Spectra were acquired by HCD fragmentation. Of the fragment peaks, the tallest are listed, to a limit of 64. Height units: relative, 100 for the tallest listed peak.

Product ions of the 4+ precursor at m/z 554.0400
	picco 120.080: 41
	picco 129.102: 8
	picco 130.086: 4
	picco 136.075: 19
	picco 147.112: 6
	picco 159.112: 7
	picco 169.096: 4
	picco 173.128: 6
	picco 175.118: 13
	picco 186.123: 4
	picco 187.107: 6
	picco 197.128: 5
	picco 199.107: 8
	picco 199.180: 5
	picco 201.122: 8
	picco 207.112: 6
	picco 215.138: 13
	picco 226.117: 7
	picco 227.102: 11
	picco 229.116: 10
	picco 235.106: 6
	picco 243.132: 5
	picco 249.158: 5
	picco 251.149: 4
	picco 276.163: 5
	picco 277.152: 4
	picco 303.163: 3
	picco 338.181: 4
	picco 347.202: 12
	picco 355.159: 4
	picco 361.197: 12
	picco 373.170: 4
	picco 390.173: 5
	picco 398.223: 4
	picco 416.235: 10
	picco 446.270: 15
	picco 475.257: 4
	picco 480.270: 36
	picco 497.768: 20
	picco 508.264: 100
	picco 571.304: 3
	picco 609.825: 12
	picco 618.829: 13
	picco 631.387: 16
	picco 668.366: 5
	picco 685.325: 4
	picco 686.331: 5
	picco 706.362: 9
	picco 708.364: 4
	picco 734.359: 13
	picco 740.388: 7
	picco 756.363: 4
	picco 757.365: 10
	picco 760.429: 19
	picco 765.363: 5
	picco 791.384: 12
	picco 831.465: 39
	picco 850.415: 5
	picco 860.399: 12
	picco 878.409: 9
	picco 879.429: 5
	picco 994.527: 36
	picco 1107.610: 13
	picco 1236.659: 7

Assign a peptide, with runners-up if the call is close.
RFGFPEGSVELYAEKVATRG
Estimated probability: 0.90
Runners-up: n/a

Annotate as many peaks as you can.
- 631.387: y6
- 760.429: y7
- 831.465: y8
- 416.235: y8++
- 994.527: y9
- 497.768: y9++
- 1107.610: y10
- 1236.659: y11
- 618.829: y11++
- 668.366: y12++
- 740.388: y14++
- 361.197: b3
- 508.264: b4
- 303.163: b5++
- 734.359: b6
- 791.384: b7
- 878.409: b8
- 609.825: y11-H2O++
- 860.399: b8-H2O
- 480.270: a4
- 706.362: a6
- 850.415: a8
- 159.112: internal-SV-CO
- 169.096: internal-SV-H2O
- 187.107: internal-SV
- 199.107: internal-PE-CO
- 201.122: internal-VE-CO
- 207.112: internal-YA-CO
- 215.138: internal-EL-CO
- 227.102: internal-PE
- 229.116: internal-VE
- 235.106: internal-YA
- 243.132: internal-EL
- 249.158: internal-LY-CO
- 277.152: internal-LY
- 373.170: internal-EGSV
- 120.080: immonium F
- 136.075: immonium Y

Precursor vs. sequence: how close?
The deviation from the calculated m/z of 554.0392 is +1.5 ppm.

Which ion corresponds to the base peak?
m/z: 508.264 | Ion: b4 | Description: the first 4 residues (RFGF), charge 1+

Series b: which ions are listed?
b3, b4, b5, b6, b7 and b8.